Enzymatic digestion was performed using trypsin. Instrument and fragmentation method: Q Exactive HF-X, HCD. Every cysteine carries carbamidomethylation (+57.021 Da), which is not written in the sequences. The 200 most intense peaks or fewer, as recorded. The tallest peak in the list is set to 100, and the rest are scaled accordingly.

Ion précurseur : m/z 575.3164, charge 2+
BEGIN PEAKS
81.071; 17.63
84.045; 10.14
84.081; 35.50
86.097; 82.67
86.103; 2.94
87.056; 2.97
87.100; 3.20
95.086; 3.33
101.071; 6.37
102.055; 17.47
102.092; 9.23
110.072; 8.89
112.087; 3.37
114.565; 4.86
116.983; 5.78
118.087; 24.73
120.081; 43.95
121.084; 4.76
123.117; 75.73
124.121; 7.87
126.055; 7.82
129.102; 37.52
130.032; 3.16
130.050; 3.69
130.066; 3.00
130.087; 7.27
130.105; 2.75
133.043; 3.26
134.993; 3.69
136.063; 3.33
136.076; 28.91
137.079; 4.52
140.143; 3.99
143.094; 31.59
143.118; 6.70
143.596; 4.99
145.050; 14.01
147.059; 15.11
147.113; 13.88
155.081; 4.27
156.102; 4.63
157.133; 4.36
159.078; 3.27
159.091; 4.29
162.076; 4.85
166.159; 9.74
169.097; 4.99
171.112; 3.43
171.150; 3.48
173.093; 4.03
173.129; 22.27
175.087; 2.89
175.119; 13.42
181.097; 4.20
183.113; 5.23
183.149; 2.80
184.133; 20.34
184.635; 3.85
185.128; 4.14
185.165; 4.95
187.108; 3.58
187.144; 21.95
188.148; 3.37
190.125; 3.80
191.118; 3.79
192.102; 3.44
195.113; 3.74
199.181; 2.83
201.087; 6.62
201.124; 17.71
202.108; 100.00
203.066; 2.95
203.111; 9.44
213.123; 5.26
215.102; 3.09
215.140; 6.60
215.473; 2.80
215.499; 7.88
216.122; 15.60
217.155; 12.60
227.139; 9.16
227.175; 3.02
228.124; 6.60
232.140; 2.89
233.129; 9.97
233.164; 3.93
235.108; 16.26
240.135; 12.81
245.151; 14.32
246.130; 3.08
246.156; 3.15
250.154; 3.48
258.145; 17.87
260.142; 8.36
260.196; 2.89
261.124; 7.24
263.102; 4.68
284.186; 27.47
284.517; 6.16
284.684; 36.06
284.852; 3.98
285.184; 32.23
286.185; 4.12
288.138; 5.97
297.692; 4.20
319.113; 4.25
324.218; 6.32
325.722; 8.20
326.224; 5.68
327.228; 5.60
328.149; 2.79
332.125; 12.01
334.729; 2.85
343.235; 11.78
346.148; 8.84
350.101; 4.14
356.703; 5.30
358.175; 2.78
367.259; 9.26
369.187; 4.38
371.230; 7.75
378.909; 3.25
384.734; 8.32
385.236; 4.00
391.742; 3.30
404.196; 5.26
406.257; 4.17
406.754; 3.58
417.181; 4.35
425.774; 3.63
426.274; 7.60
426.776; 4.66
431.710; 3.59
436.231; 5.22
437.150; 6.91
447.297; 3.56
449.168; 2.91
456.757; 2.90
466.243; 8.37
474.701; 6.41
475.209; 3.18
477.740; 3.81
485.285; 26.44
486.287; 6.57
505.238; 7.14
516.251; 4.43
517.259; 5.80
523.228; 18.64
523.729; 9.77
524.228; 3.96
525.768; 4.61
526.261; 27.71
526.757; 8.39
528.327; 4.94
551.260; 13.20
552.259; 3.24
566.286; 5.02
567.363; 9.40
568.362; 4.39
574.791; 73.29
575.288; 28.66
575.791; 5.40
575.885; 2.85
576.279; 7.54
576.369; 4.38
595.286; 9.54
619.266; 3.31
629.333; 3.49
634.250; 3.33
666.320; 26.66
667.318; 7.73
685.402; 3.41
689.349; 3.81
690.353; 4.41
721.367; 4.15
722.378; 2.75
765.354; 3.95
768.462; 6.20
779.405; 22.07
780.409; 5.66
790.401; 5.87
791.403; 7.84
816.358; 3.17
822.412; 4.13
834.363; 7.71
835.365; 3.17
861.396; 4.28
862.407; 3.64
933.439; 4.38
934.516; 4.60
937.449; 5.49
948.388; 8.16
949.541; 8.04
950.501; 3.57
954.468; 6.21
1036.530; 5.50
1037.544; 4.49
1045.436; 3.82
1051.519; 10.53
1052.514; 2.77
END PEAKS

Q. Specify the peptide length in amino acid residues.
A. The peptide is 11 residues long.

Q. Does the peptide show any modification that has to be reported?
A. No modifications to list.

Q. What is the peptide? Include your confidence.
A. LSGLLAEFSGR
Probability: 0.99

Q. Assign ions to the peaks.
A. 86.10 immonium L/I, 120.08 immonium F, 666.32 y6, 173.13 a2, 779.41 y7, 258.15 b3, 201.12 b2, 102.06 immonium E, 175.12 y1, 240.14 b3-H2O, 343.24 a4, 84.05 immonium E-H2O, 595.29 y5, 466.24 y4, 371.23 b4, 667.32 y6 13C, 780.41 y7 13C, 1036.53 y10, 183.11 b2-H2O, 121.08 immonium F 13C, 112.09 immonium R-NH3, 87.10 immonium L/I 13C, 232.14 y2

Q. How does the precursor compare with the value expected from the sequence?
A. Theoretical m/z 575.3168; mass error -0.6 ppm.